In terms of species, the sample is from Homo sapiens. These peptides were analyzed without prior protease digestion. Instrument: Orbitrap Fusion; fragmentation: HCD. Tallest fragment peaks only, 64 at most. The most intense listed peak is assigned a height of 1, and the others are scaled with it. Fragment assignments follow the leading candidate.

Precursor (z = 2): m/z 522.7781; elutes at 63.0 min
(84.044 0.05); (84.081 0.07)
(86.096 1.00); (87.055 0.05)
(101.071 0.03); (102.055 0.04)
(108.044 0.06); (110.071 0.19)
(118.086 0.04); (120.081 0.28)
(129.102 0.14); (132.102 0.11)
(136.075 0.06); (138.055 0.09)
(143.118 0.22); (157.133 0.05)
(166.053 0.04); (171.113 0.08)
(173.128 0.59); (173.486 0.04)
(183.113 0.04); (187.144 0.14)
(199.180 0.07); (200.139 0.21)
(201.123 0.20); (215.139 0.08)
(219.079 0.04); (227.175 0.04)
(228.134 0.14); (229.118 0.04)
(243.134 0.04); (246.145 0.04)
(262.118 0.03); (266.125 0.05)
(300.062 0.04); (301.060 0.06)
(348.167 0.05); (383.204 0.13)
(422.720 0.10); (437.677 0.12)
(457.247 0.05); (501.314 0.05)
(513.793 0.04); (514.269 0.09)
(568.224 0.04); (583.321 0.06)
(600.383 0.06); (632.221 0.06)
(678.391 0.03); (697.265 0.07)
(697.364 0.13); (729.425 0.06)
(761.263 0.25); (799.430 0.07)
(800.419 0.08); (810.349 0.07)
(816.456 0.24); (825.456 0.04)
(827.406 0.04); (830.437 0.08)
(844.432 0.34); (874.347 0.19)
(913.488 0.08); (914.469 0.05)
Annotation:
* 118.086 = y1 +V
* 246.145 = y2 +Q
* 383.204 = y3 +H
* 583.321 = y5 +SI
* 697.364 = y6 +N
* 844.432 = y7 +F
* 422.720 = y7^2+
* 201.123 = b2 +SL
* 228.134 = y2-18
* 229.118 = y2-17
* 827.406 = y7-17
* 183.113 = b2-18
* 173.128 = a2
* 514.269 = precursor-17^2+
* 262.118 = internal FN
* 266.125 = internal HQ
* 84.044 = immonium Q-17
* 86.096 = immonium L/I
* 87.055 = immonium N
* 101.071 = immonium Q
* 110.071 = immonium H
* 120.081 = immonium F
Assignment: SLFNSIHQV
Confidence in the match: 0.99
Close rivals: none found
Elemental formula: C47H73N13O14
Share of listed intensity explained: 51%
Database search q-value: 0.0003
Species: Homo sapiens
Neutral mass: 1043.542 Da